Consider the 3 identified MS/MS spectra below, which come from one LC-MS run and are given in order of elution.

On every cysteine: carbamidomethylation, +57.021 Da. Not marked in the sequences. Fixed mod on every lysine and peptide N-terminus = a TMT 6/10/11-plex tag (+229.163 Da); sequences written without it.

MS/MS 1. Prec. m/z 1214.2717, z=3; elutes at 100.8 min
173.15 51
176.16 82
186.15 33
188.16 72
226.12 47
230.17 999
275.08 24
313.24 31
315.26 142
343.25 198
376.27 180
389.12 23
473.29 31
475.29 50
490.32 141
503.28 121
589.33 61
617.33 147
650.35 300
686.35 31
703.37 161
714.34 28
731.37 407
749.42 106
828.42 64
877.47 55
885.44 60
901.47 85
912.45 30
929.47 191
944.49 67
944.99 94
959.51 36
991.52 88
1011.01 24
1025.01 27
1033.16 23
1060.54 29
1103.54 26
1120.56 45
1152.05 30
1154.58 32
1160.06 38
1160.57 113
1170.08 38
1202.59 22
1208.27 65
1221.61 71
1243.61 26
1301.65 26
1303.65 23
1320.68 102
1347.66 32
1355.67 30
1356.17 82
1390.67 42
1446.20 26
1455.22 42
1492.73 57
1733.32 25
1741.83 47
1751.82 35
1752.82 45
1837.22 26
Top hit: LCNNPTPQFGGKDCVGDVTENQVCNK via the M+2 peak, very high, 99%
Protein match: Thrombospondin-1 (Thbs1, P35441)
Protein positions: 518-543
Organism: Mus musculus
Neutral mass: 3639.793 Da (M+2 peak)
Explained peaks:
| m/z | ion |
|---|---|
| 230.17 | whole tag |
| 731.37 | b4 |
| 650.35 | y3 |
| 343.25 | b1 |
| 929.47 | b6 |
| 376.27 | y1 |
| 703.37 | a4 |
| 617.33 | b3 |
| 315.26 | a1 |
| 490.32 | y2 |
| 503.28 | b2 |
| 1160.57 | y17-H2O++ |
| 749.42 | y4 |
| 1320.68 | y9 |
| 944.99 | b13++ isotope |
| 991.52 | y6 |
| 901.47 | a6 |
| 1356.17 | y20++ isotope |
| 1221.61 | y8 |
| 944.49 | b13++ |
| 828.42 | b5 |
| 589.33 | a3 |
| 1492.73 | y11 |
| 877.47 | y5 |
| 475.29 | a2 |
| 226.12 | internal-PQ |
| 1120.56 | y7 |
| 1752.82 | y13 isotope |
| 1160.06 | b17++ |
| 1751.82 | y13 |
| 1154.58 | b8 |
| 473.29 | y2-NH3 |
| 1355.67 | y20++ |
| 912.45 | b6-NH3 |
| 714.34 | b4-NH3 |
| 1301.65 | b9 |
| 1446.20 | y22-NH3++ |
| 1103.54 | y7-NH3 |
| 275.08 | internal-CN |
| 389.12 | internal-CNN |
| 1303.65 | y9-NH3 |

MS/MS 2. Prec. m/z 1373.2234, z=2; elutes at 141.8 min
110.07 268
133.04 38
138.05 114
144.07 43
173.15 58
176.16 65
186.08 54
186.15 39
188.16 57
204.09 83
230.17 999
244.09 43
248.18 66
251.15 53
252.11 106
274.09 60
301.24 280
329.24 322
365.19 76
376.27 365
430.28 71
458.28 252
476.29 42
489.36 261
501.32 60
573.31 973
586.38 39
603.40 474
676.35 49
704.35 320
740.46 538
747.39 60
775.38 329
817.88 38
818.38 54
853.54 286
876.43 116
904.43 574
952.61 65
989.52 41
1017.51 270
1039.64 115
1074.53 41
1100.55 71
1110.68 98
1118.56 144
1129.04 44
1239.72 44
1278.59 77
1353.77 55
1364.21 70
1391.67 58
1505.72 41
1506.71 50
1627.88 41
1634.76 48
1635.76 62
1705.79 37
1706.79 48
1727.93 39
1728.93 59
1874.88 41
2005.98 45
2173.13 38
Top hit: VEDMAELTCLNEASVLHNLK via the M+1 peak, very high, 99%
Neutral mass: 2744.432 Da (M+1 peak)
Explained peaks:
| m/z | ion |
|---|---|
| 230.17 | whole tag |
| 573.31 | b3 |
| 904.43 | b6 |
| 740.46 | y4 |
| 603.40 | y3 |
| 376.27 | y1 |
| 775.38 | b5 |
| 329.24 | b1 |
| 704.35 | b4 |
| 853.54 | y5 |
| 301.24 | a1 |
| 1017.51 | b7 |
| 110.07 | H immonium |
| 489.36 | y2 |
| 458.28 | b2 |
| 1118.56 | b8 |
| 876.43 | a6 |
| 1039.64 | y7 |
| 252.11 | internal-HN |
| 1110.68 | y8 |
| 1278.59 | b9 |
| 365.19 | internal-LHN |
| 1100.55 | b8-H2O |
| 430.28 | a2 |
| 1364.21 | precursor-NH3++ |
| 952.61 | y6 |
| 1635.76 | b12 isotope |
| 747.39 | a5 |
| 1728.93 | y13 isotope |
| 1391.67 | b10 |
| 1353.77 | y10 |
| 251.15 | internal-LH |
| 1506.71 | b11 isotope |
| 676.35 | a4 |
| 1634.76 | b12 |
| 1706.79 | b13 isotope |
| 1239.72 | y9 |
| 244.09 | internal-NE |
| 989.52 | a7 |
| 1505.72 | b11 |
| 1727.93 | y13 |
| 586.38 | y3-NH3 |
| 133.04 | C(cam) immonium |
| 1705.79 | b13 |

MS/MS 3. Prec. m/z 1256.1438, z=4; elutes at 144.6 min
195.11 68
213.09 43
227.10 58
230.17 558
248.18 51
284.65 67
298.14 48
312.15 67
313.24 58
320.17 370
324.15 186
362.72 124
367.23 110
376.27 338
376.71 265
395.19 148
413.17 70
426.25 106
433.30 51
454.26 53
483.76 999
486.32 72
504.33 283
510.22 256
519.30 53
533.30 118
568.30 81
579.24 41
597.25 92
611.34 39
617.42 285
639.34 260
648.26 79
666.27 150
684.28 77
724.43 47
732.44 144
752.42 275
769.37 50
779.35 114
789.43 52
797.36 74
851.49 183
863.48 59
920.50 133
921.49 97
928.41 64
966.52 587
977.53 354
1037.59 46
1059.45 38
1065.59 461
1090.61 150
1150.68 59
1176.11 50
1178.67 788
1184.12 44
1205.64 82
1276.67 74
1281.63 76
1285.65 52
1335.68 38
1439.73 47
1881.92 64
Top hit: HSNALVDVLPPEADSSIMMLTSDQKPDVMYADIGGMDIQK via the M+2 peak, very high, 98%
Protein match: 26S proteasome regulatory subunit 6B (Psmc4, P54775)
Protein positions: 135-174
Organism: Mus musculus
Neutral mass: 5020.546 Da (M+2 peak)
Explained peaks:
| m/z | ion |
|---|---|
| 483.76 | b7++ |
| 1178.67 | b9 |
| 966.52 | b7 |
| 230.17 | whole tag |
| 1065.59 | b8 |
| 320.17 | b4++ |
| 977.53 | y7 |
| 376.27 | y1 |
| 617.42 | y3 |
| 504.33 | y2 |
| 752.42 | b5 |
| 376.71 | b5++ |
| 639.34 | b4 |
| 510.22 | internal-PPEAD |
| 324.15 | internal-PPE |
| 851.49 | b6 |
| 1090.61 | y8 |
| 395.19 | internal-PPEA |
| 732.44 | y4 |
| 920.50 | y6 |
| 533.30 | b8++ |
| 367.23 | b1 |
| 426.25 | b6++ |
| 597.25 | internal-PPEADS |
| 1205.64 | y9 |
| 568.30 | b3 |
| 1276.67 | y10 |
| 486.32 | y2-H2O |
| 413.17 | internal-PEAD |
| 195.11 | internal-PP |
| 284.65 | b3++ |
| 312.15 | internal-PDV |
| 1881.92 | y15 |
| 863.48 | y5 |
| 1150.68 | a9 |
| 227.10 | internal-PE |
| 454.26 | b2 |
| 298.14 | internal-PEA |
| 724.43 | a5 |
| 1439.73 | y11 |
| 1037.59 | a8 |
| 1184.12 | y17++ |
| 213.09 | internal-PD |
| 611.34 | a4 |
| 1335.68 | y20++ |

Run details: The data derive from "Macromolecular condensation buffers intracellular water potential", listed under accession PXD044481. Organism of origin: Mus musculus. Recorded for this sample: material: primary lung fibroblasts; tmt channels: control, hypoosmotic, hyperosmotic, low temperature, high temperature (duplicates) mixed in one run. Proteins were subjected to digestion with trypsin. MS instrument: Q Exactive | fragmentation: HCD.